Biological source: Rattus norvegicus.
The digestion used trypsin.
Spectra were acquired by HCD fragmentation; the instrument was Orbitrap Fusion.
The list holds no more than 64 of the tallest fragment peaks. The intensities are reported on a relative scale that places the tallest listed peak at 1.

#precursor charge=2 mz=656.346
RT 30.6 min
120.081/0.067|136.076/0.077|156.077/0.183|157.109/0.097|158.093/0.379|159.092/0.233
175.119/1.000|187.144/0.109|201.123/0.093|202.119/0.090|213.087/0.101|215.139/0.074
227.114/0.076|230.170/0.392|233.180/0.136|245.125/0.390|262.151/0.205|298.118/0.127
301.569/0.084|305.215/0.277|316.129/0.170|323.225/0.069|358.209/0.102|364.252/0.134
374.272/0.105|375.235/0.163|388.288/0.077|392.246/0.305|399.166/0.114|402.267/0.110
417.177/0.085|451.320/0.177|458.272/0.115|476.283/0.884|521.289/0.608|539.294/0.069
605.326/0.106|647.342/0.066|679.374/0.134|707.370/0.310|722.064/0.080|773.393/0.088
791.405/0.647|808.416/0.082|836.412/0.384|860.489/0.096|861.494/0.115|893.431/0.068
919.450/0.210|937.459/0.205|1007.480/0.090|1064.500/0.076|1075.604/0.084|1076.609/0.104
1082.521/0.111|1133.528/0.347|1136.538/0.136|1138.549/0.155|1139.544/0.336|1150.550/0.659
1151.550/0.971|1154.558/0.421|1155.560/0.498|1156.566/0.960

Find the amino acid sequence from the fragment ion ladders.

Precursor (2+) at m/z 656.346: neutral mass 1310.677 Da.

y series from the C-terminal end, starting value H2O + H+ (19.018):
y1 175.119: +156.101 = R
y2 262.151: +87.032 = S
y3 375.235: +113.084 = L/I
y4 476.283: +101.048 = T
y5 605.326: +129.043 = E
y6 791.405: +186.079 = W
Difference between MH+ and the last y ion: 520.28 = possibly D + T, or E + S, after taking off the terminal +304.21

From a start of one proton (1.007), the b ions read from the N-terminal end:
b1 392.246: +391.239 = S with the terminal +304.21
b2 521.289: +129.043 = E
b3 707.370: +186.081 = W
b4 836.412: +129.042 = E
b5 937.459: +101.047 = T
What is left from the last b ion to MH+ less water: 356.22 = a gap that this step does not resolve

For the matched peptide, [TMTpro]-SEWETLSR, the calculated mass is 1310.679 Da. Telling L from I takes more than these masses.

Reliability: 99%
Fragment ions:
y1 +R: 175.12
y2 +S: 262.15
y3 +L: 375.24
y4 +T: 476.28
y5 +E: 605.33
y6 +W: 791.41
b1 +[TMTpro]-S: 392.25
b2 +E: 521.29
b3 +W: 707.37
b4 +E: 836.41
b5 +T: 937.46
y1-H2O: 157.11
y1-NH3: 158.09
y2-NH3: 245.13
y3-NH3: 358.21
y4-H2O: 458.27
y6-H2O: 773.39
b5-H2O: 919.45
a1: 364.25
a3: 679.37
a4: 808.42
precursor-H2O^2: 647.34
int TL-CO: 187.14
int LS: 201.12
int TL: 215.14
int EW-H2O: 298.12
int EW: 316.13
int WET-H2O: 399.17
int WET: 417.18
imm(W): 159.09
whole tag: 305.22